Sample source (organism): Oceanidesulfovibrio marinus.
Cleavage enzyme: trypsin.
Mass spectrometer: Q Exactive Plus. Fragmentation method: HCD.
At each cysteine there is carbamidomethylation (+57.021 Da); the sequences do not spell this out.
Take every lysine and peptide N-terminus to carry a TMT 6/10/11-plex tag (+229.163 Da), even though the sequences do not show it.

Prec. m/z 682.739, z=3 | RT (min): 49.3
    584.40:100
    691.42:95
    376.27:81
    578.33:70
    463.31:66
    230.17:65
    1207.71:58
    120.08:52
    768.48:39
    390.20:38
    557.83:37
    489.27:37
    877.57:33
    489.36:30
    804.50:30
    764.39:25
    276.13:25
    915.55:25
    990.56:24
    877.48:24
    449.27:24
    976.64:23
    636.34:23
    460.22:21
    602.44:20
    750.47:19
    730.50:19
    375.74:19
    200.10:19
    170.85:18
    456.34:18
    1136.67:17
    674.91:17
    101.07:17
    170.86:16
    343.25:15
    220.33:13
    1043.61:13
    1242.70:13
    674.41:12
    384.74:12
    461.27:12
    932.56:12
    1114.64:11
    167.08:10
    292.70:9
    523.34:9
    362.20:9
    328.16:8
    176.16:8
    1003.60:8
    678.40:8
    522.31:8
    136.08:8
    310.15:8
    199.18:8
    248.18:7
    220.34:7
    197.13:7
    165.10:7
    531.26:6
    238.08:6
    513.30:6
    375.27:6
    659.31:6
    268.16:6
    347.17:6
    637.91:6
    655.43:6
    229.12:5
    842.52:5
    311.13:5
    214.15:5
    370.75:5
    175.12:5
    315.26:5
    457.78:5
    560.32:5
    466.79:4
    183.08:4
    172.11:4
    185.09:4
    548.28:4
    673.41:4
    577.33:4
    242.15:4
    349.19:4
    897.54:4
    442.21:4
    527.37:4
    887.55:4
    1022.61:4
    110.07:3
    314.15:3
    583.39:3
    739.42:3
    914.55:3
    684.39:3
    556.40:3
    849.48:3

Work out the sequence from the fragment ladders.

A neutral mass of 2045.195 Da follows from the precursor at m/z 682.739 with charge 3+.

y series, C-terminal residue first, counted from water plus a proton (19.018):
y1 376.27: +357.25 = K(+229.16)
y2 463.31: +87.04 = S
y3 578.33: +115.02 = D
y4 691.42: +113.09 = L/I
y5 804.50: +113.08 = L/I
y6 932.56: +128.06 = Q
y7 1003.60: +71.04 = A
From the last y ion to the intact peptide (MH+): 1042.60 = residues not identified by this step

b ladder, read from the N-terminal end, beginning with a proton (1.007):
b1 343.25: +342.24 = L/I with the terminal +229.16
b2 456.34: +113.09 = L/I
b3 584.40: +128.06 = Q
b5 768.48: +184.08 = maybe P + S; order not shown
b6 915.55: +147.07 = F
b7 1043.61: +128.06 = Q
b8 1114.64: +71.03 = A
b9 1242.70: +128.06 = Q

The steps fix LLQ<gap 184.08>FQAQLLDSK, where a mass stands for residues that they leave open. Leu and Ile weigh the same, so both are written L.

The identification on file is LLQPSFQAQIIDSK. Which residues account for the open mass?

PS weighs 184.085, for the gap of 184.08.
Total: 2045.193 Da calculated, 2045.195 Da from the precursor.

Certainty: very high
What each peak is: 376.27 [y(1)], 463.31 [y(2)], 578.33 [y(3)], 691.42 [y(4)], 804.50 [y(5)], 932.56 [y(6)], 1003.60 [y(7)], 343.25 [b(1)], 456.34 [b(2)], 584.40 [b(3)], 768.48 [b(5)], 915.55 [b(6)], 1043.61 [b(7)], 1114.64 [b(8)], 1242.70 [b(9)], 560.32 [y(3)-18], 673.41 [y(4)-18], 914.55 [y(6)-18], 457.78 [y(6)-18^2], 750.47 [b(5)-18], 897.54 [b(6)-18], 315.26 [a(1)], 556.40 [a(3)], 887.55 [a(6)], 167.08 [internal PS-18], 172.11 [internal QA-28], 185.09 [internal PS], 200.10 [internal QA], 214.15 [internal LQ-28], 229.12 [internal ID], 242.15 [internal LQ], 276.13 [internal FQ], 328.16 [internal QAQ], 347.17 [internal FQA], 460.22 [internal QPSF], 531.26 [internal PSFQA], 659.31 [internal PSFQAQ], 101.07 [imm. Q], 120.08 [imm. F], 230.17 [cleaved tag]
Probable co-eluting peptide: CVFQLLK, charge 2, m/z 683.42; its peaks: 489.27 [b(2)], 489.36 [y(2)], 602.44 [y(3)], 636.34 [b(3)], 730.50 [y(4)], 764.39 [b(4)], 877.48 [b(5)], 877.57 [y(5)], 976.64 [y(6)], 990.56 [b(6)]